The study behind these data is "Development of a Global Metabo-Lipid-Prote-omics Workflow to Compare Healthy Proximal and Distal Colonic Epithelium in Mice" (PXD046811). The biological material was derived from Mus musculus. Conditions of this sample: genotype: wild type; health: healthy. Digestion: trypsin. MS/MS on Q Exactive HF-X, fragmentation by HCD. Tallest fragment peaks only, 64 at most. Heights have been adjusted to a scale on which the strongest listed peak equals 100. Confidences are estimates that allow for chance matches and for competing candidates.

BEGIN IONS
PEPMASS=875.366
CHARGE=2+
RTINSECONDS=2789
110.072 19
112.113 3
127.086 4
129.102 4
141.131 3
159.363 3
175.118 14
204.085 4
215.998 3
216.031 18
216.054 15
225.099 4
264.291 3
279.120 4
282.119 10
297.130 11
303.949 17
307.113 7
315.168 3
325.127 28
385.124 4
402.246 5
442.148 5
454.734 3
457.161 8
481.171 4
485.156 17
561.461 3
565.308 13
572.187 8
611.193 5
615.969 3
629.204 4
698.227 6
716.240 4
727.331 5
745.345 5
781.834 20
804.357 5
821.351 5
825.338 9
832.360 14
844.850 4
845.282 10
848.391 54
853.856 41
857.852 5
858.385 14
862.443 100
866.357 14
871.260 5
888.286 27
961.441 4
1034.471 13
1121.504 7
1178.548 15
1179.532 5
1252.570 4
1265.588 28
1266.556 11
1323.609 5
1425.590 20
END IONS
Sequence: [+43.0058]-GSHC[+57.0215]SGSGDPAEYNLR (high, 85%)
Calculated mass: 1748.7173 Da; Share of listed intensity explained: 57%; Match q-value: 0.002; Precursor neutral mass: 1748.717 Da; Stretches of unproven order: G8-D9, P10-E12, N14-L15
Ion assignments:
* 175.118 = y1+ +R
* 402.246 = y3+ +NL
* 565.308 = y4+ +Y
* 862.443 = y7+ +PAE
* 1034.471 = y9+ +GD
* 1121.504 = y10+ +S
* 1178.548 = y11+ +G
* 1265.588 = y12+ +S
* 1425.590 = y13+ +C[+57.0215]
* 781.834 = y14++ +H
* 825.338 = y15++ +S
* 325.127 = b3+ +[+43.0058]-GSH
* 485.156 = b4+ +C[+57.0215]
* 572.187 = b5+ +S
* 629.204 = b6+ +G
* 716.240 = b7+ +S
* 888.286 = b9+ +GD
* 307.113 = b3-H2O+
* 611.193 = b6-H2O+
* 698.227 = b7-H2O+
* 297.130 = a3+
* 457.161 = a4+
* 866.357 = precursor-H2O++
* 225.099 = int SH
* 442.148 = int HC[+57.0215]SG
* 110.072 = imm(H)